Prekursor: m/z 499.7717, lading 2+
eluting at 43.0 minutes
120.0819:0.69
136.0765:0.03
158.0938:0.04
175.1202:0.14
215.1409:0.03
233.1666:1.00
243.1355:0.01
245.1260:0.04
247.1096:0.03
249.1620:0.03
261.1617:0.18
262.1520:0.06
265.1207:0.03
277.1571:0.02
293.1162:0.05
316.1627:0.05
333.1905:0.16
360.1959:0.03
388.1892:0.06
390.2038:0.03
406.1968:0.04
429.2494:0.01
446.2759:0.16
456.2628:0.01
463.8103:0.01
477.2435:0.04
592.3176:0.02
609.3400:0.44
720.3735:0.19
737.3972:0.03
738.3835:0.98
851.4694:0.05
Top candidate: FIQ(+0.98)YLASR, probability 0.99
PTMs: deamidation on Q3; Theoretical neutral mass: 997.5233 Da; Precursor error: +5.6 ppm; Matched intensity: 92%; Residues whose order the peaks leave open: none
What each peak is: 175.1202 y1+, 262.1520 y2+, 333.1905 y3+, 446.2759 y4+, 609.3400 y5+, 738.3835 y6+, 851.4694 y7+, 261.1617 b2+, 390.2038 b3+, 737.3972 b6+, 158.0938 y1-NH3+, 245.1260 y2-NH3+, 316.1627 y3-NH3+, 429.2494 y4-NH3+, 592.3176 y5-NH3+, 233.1666 a2+, 215.1409 IQ(+0.98)-CO internal, 243.1355 IQ(+0.98) internal, 249.1620 YL-CO internal, 265.1207 Q(+0.98)Y-CO internal, 277.1571 YL internal, 293.1162 Q(+0.98)Y internal, 406.1968 IQ(+0.98)Y internal, 120.0819 immonium F, 136.0765 immonium Y

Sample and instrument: Sample from Homo sapiens. The protein sample was treated with trypsin for digestion. Fragmentation used: HCD.